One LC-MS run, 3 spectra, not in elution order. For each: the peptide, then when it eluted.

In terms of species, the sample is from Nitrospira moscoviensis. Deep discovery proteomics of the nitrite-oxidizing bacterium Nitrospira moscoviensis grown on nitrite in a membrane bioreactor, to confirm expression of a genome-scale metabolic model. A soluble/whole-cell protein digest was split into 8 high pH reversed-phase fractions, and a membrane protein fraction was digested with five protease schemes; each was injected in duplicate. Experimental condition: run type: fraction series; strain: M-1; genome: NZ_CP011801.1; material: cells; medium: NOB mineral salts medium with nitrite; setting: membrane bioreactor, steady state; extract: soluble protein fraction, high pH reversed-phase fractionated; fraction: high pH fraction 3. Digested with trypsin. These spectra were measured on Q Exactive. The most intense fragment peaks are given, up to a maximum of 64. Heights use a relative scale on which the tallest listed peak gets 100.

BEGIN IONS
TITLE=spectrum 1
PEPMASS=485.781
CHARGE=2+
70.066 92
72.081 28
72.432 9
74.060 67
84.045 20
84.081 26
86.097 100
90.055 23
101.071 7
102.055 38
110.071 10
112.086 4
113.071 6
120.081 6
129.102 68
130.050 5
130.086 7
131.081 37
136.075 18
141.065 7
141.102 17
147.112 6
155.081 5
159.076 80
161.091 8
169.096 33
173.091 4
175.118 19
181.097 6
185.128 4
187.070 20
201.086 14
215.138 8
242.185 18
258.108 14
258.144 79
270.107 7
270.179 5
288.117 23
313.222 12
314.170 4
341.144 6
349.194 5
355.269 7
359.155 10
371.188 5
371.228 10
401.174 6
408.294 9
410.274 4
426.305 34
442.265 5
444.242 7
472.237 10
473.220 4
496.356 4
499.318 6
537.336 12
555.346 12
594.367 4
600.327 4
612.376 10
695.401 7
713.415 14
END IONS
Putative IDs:
#1 TGEALKIPAA (almost certain)
Peak labels: 86.10 = imm. L/I, 70.07 = imm. P, 159.08 = b2+, 258.14 = y3+, 74.06 = a1+, 102.06 = imm. E, 131.08 = a2+, 426.31 = internal ALKI, 169.10 = internal PA, 84.08 = imm. K-NH3, 288.12 = b3+, 90.06 = y1+, 187.07 = internal GE, 84.05 = imm. E-H2O, 242.19 = internal LK, 141.10 = internal PA-CO, 201.09 = internal EA, 258.11 = internal GEA, 713.42 = b7+, 313.22 = internal ALK, 359.16 = b4+, 371.23 = y4+, 472.24 = b5+, 161.09 = y2+, 141.07 = b2-H2O+, 695.40 = b7-H2O+, 355.27 = internal LKI, 444.24 = a5+, 270.11 = b3-H2O+, 499.32 = y5+, 341.14 = b4-H2O+, 371.19 = internal GEAL, 442.27 = internal EALK, 410.27 = internal KIPA, 173.09 = internal EA-CO, 185.13 = internal AL, 314.17 = internal EAL, 600.33 = b6+
RT (min): 39.8

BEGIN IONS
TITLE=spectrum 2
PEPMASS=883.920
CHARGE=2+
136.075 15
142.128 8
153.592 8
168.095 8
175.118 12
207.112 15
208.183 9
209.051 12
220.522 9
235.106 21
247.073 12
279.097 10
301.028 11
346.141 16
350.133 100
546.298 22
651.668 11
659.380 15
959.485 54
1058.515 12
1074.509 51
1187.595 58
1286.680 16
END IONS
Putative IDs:
#1 AYDMVLN[Deamidated]GNEIGGGSIR (almost certain)
Peak labels: 350.13 = b3+, 1187.60 = y12+, 959.49 = y10+, 1074.51 = y11+, 546.30 = y6+, 235.11 = b2+, 346.14 = internal DMV, 207.11 = a2+, 136.08 = imm. Y, 659.38 = y7+, 175.12 = y1+, 247.07 = internal DM, 279.10 = internal YD
RT (min): 70.1

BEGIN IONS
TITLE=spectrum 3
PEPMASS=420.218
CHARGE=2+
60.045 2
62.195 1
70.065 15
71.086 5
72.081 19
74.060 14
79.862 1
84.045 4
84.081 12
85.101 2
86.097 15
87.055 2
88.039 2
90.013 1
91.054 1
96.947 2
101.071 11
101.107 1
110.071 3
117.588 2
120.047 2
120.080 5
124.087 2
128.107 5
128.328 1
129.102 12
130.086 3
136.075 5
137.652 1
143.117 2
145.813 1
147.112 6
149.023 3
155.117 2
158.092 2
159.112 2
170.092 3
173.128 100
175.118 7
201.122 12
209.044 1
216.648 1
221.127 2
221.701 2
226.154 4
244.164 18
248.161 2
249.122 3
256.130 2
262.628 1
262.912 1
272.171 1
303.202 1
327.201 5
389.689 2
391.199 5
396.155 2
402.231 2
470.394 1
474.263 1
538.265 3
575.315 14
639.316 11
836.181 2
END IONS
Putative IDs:
#1 TVTFM[Oxidation]PK (almost certain)
Peak labels: 173.13 = a2+, 72.08 = imm. V, 244.16 = y2+, 70.07 = imm. P, 74.06 = a1+, 575.32 = y5-CH4SO+, 201.12 = b2+, 84.08 = imm. K-NH3, 129.10 = y1-H2O+, 639.32 = y5+, 147.11 = y1+, 391.20 = y3+, 327.20 = y3-CH4SO+, 120.08 = imm. F, 226.15 = y2-H2O+, 538.27 = y4+, 130.09 = y1-NH3+, 249.12 = internal TF, 396.16 = internal TFM[Oxidation], 221.13 = internal TF-CO, 101.11 = imm. K
RT (min): 19.1